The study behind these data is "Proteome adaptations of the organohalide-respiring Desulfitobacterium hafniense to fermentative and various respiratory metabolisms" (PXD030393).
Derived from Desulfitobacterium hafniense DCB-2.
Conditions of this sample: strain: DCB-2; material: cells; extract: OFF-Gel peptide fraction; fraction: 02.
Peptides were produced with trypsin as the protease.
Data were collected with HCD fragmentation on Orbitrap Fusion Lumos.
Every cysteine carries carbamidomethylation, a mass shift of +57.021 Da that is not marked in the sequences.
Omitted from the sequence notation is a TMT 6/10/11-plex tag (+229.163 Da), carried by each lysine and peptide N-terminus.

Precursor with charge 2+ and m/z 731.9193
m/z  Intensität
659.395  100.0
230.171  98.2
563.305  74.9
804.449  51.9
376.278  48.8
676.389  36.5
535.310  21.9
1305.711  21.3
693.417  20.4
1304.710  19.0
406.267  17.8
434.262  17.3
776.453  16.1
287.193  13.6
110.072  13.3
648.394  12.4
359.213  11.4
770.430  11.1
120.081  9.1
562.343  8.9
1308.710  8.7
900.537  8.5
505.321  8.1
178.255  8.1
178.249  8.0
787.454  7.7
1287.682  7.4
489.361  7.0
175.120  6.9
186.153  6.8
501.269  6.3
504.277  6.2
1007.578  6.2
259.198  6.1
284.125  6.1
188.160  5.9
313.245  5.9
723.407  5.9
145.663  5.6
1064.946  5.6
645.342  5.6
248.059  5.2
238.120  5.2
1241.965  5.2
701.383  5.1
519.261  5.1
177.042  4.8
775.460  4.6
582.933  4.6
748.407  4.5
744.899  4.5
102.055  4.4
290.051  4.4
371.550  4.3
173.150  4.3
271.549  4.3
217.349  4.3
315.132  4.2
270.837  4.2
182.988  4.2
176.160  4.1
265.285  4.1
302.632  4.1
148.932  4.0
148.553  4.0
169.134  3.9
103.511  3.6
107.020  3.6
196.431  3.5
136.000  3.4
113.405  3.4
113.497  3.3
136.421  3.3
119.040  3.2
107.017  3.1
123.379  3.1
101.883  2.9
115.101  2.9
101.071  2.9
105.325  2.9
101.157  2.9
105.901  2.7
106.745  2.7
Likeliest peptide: GFELQPGQ(deam)K
Match probability: 0.99
Elemental formula: C61[13C]8H109N13[15N]2O19
Calculated mass: 1461.8233 Da
Share of listed intensity explained: 63%
Cleavages seen: 8 of 8
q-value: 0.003
Protein: Orotate phosphoribosyltransferase (pyrE, B8FT06)
Location: 108-116
Precursor neutral mass: 1461.824 Da
Ion assignments: 659.395 -> y4 | 230.171 -> cleaved tag | 563.305 -> b3 | 804.449 -> b5 | 376.278 -> y1 | 676.389 -> b4 | 535.310 -> a3 | 406.267 -> a2 | 434.262 -> b2 | 776.453 -> a5 | 287.193 -> b1 | 648.394 -> a4 | 770.430 -> y5-NH3 | 120.081 -> imm. F | 562.343 -> y3 | 900.537 -> y6 | 505.321 -> y2 | 787.454 -> y5 | 259.198 -> a1 | 284.125 -> int PGQ(deam) | 723.407 -> parent-NH3^2 | 102.055 -> imm. E | 101.071 -> imm. Q